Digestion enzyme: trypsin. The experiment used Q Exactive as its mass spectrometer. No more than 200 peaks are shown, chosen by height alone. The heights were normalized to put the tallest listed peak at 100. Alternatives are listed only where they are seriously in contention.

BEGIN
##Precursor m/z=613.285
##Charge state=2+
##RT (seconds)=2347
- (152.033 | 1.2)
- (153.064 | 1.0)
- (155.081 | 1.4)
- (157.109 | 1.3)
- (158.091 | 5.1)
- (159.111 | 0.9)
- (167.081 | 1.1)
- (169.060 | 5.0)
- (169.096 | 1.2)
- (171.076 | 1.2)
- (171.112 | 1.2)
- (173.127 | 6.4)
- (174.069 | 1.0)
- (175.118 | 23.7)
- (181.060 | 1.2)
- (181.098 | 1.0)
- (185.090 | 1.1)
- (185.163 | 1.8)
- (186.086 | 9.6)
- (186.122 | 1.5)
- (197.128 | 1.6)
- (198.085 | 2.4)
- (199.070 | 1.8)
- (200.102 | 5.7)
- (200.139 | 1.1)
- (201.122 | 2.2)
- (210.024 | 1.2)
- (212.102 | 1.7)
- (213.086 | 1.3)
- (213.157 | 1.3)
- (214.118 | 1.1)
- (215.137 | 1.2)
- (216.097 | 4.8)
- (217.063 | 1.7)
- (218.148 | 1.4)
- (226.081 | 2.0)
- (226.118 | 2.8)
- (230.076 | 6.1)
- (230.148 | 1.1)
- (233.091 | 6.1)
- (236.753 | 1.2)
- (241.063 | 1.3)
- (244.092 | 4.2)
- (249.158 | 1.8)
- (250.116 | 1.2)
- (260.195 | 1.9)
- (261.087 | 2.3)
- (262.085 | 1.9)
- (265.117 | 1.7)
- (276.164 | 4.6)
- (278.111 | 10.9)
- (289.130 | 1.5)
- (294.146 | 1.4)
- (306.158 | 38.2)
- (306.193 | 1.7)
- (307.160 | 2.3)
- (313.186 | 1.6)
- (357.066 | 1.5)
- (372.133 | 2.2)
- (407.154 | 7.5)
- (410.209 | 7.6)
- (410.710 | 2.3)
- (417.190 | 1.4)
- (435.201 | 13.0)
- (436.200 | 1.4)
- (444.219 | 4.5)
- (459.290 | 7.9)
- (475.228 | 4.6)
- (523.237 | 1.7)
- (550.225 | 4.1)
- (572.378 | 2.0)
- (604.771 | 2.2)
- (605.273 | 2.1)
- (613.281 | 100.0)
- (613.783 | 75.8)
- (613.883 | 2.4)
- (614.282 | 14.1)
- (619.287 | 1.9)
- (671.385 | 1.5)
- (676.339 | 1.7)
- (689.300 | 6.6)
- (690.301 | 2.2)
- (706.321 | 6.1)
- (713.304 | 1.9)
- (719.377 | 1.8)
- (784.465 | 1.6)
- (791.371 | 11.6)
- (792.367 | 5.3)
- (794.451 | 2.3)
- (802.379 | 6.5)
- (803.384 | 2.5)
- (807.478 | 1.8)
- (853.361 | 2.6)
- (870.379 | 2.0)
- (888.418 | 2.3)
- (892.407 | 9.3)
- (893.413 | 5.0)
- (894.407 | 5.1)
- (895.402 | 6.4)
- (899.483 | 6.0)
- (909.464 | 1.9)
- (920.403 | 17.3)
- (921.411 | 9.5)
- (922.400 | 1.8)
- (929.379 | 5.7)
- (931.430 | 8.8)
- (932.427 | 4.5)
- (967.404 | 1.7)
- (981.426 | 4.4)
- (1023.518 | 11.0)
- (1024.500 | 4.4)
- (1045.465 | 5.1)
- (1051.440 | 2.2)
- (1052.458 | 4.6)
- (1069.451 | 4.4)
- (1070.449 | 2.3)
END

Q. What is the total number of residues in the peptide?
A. Its length is 9 residues.

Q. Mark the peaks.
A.
175.118 → y(1)+
306.158 → y(2)+
435.201 → y(3)+
550.225 → y(4)+
706.321 → y(5)+
410.209 → y(6)++
278.111 → b(2)+
407.154 → b(3)+
676.339 → b(5)+
791.371 → b(6)+
920.403 → b(7)+
1051.440 → b(8)+
157.109 → y(1)-H2O+
158.091 → y(1)-NH3+
289.130 → y(2)-NH3+
417.190 → y(3)-H2O+
689.300 → y(5)-NH3+
802.379 → y(6)-NH3+
931.430 → y(7)-NH3+
1045.465 → y(8)-NH3+
523.237 → y(8)-NH3++
261.087 → b(2)-NH3+
250.116 → a(2)+
892.407 → a(7)+
604.771 → parent-NH3++
613.281 → parent++
216.097 → int NE-CO
226.081 → int NE-H2O
244.092 → int NE
307.160 → y(2)+ isotope
410.710 → y(6)++ isotope
436.200 → y(3)+ isotope
605.273 → parent-NH3++ isotope
613.783 → parent++ isotope
614.282 → parent++ 2nd isotope
690.301 → y(5)-NH3+ isotope
803.384 → y(6)-NH3+ isotope
893.413 → a(7)+ isotope
921.411 → b(7)+ isotope
932.427 → y(7)-NH3+ isotope

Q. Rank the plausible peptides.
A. YNEIRDEMR
Posterior probability: 99%

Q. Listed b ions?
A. b2, b3, b5, b6, b7 and b8.

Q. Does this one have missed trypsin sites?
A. No cut occurred after R5, so the count is 1.

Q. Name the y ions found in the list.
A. y1, y2, y3, y4, y5 and y6.